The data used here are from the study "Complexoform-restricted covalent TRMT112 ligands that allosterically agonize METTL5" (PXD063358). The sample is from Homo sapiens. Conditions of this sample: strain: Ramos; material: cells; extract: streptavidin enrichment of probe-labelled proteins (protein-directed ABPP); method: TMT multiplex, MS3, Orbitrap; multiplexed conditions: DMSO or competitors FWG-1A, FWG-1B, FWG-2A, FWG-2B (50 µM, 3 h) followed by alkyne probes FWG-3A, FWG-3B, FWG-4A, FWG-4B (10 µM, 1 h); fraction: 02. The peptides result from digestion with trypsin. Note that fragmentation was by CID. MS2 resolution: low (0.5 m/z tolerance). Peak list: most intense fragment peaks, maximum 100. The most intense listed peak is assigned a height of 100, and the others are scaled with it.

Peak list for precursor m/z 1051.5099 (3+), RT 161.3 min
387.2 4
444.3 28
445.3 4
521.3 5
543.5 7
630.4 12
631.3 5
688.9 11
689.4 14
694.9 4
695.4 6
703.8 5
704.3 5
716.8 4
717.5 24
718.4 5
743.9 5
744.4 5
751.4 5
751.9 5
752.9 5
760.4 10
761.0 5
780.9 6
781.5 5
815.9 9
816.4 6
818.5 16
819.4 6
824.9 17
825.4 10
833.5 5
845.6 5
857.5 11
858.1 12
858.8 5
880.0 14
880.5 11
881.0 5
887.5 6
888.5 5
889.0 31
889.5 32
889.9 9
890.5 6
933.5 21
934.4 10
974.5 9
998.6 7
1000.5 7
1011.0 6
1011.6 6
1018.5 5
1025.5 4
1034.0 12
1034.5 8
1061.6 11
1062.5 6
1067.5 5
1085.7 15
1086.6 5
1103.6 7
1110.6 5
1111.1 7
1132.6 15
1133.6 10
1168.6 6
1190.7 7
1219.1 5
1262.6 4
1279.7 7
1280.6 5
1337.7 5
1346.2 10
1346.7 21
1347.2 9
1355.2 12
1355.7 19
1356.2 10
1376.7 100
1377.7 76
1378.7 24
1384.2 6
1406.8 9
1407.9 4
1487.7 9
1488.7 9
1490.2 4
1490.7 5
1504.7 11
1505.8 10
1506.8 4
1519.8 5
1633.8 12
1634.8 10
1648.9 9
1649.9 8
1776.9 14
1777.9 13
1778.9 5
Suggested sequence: SEPVK[TMTpro]EESSELEQPFAQDTSSVGPDR
How sure: 0.99
PTMs: a TMTpro tag on K5 | Chemical formula: C127[13C]7H211N33[15N]2O52 | Calculated mass: 3151.5118 Da | Precursor error: -1.2 ppm | Matched intensity: 62% | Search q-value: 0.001
Marked peaks: 387.2 [y3]; 444.3 [y4]; 630.4 [y6]; 717.5 [y7]; 818.5 [y8]; 933.5 [y9]; 1061.6 [y10]; 1132.6 [y11]; 1279.7 [y12]; 1376.7 [y13]; 688.9 [y13++]; 1504.7 [y14]; 752.9 [y14++]; 1633.8 [y15]; 1025.5 [y19++]; 845.6 [b5]; 974.5 [b6]; 1103.6 [b7]; 1190.7 [b8]; 1406.8 [b10]; 1519.8 [b11]; 760.4 [b11++]; 1648.9 [b12]; 824.9 [b12++]; 1776.9 [b13]; 889.0 [b13++]; 1011.0 [b15++]; 1110.6 [b17++]; 1355.2 [b22++]; 1487.7 [y14-NH3]; 1085.7 [b7-H2O]; 880.0 [b13-H2O++]; 1346.2 [b22-H2O++]; 445.3 [y4 M+1]; 631.3 [y6 M+1]; 718.4 [y7 M+1]; 819.4 [y8 M+1]; 934.4 [y9 M+1]; 1062.5 [y10 M+1]; 1133.6 [y11 M+1]; 1280.6 [y12 M+1]; 1377.7 [y13 M+1]; 1407.9 [b10 M+1]; 1488.7 [y14-NH3 M+1]; 1505.8 [y14 M+1]; 1634.8 [y15 M+1]; 1649.9 [b12 M+1]; 1777.9 [b13 M+1]